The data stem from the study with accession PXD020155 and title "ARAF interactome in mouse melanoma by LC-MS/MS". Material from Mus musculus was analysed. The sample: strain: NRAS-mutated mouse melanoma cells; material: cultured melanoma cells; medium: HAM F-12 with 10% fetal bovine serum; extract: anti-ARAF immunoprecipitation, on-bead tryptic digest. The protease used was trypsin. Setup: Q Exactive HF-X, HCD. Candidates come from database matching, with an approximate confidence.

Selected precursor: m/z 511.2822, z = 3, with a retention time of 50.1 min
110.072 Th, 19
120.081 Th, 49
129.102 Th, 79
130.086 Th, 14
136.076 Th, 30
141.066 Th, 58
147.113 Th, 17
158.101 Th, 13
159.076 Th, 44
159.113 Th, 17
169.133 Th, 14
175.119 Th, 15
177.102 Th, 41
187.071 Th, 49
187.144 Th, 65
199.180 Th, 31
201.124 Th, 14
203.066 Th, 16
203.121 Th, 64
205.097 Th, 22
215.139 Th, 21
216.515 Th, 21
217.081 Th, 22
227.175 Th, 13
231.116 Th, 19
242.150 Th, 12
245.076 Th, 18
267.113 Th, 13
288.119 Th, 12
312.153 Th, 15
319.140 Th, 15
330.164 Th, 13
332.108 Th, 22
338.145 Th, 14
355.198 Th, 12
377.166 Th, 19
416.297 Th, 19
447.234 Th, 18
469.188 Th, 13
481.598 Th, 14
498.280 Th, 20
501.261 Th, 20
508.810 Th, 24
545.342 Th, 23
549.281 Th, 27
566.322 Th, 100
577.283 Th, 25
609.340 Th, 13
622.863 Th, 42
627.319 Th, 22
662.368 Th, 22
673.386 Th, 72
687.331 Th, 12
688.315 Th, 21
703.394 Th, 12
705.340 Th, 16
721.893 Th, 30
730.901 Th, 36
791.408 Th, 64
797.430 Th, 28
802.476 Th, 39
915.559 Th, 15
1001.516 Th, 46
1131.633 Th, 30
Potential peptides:
* ADTIDTIEKEIRK: 99%
Mods: none | Formula: C65H114N18O24 | Monoisotopic mass: 1530.8253 Da | Mass error: -0.4 ppm | Share of listed intensity explained: 38% | Protein: Ubiquitin carboxyl-terminal hydrolase 15 (Usp15, Q8R5H1) | Protein's organism: Mus musculus | Residues the ladder does not order: E8-K9, I11-R12
Fragment assignments:
110.072 Th, 19 [?]
120.081 Th, 49 [?]
129.102 Th, 79 [y1-18]
130.086 Th, 14 [y1-17]
136.076 Th, 30 [?]
141.066 Th, 58 [?]
147.113 Th, 17 [y1]
158.101 Th, 13 [?]
159.076 Th, 44 [a2]
159.113 Th, 17 [?]
169.133 Th, 14 [?]
175.119 Th, 15 [?]
177.102 Th, 41 [?]
187.071 Th, 49 [b2]
187.144 Th, 65 [?]
199.180 Th, 31 [?]
201.124 Th, 14 [?]
203.066 Th, 16 [?]
203.121 Th, 64 [?]
205.097 Th, 22 [?]
215.139 Th, 21 [?]
216.515 Th, 21 [?]
217.081 Th, 22 [?]
227.175 Th, 13 [?]
231.116 Th, 19 [?]
242.150 Th, 12 [?]
245.076 Th, 18 [?]
267.113 Th, 13 [?]
288.119 Th, 12 [b3]
312.153 Th, 15 [internal DTI-18]
319.140 Th, 15 [?]
330.164 Th, 13 [internal DTI]
332.108 Th, 22 [?]
338.145 Th, 14 [?]
355.198 Th, 12 [?]
377.166 Th, 19 [?]
416.297 Th, 19 [y3]
447.234 Th, 18 [?]
469.188 Th, 13 [?]
481.598 Th, 14 [?]
498.280 Th, 20 [?]
501.261 Th, 20 [?]
508.810 Th, 24 [y8(2+)]
545.342 Th, 23 [y4]
549.281 Th, 27 [?]
566.322 Th, 100 [y9(2+)]
577.283 Th, 25 [?]
609.340 Th, 13 [?]
622.863 Th, 42 [y10(2+)]
627.319 Th, 22 [?]
662.368 Th, 22 [?]
673.386 Th, 72 [y11(2+)]
687.331 Th, 12 [?]
688.315 Th, 21 [?]
703.394 Th, 12 [?]
705.340 Th, 16 [?]
721.893 Th, 30 [y12-18(2+)]
730.901 Th, 36 [y12(2+)]
791.408 Th, 64 [?]
797.430 Th, 28 [?]
802.476 Th, 39 [y6]
915.559 Th, 15 [y7]
1001.516 Th, 46 [?]
1131.633 Th, 30 [y9]
Probably co-isolated: VSDEVGFGLEHVSR [z=3] - y1 175.119, y4 498.280, y5 627.319, y7 797.430, y9 1001.516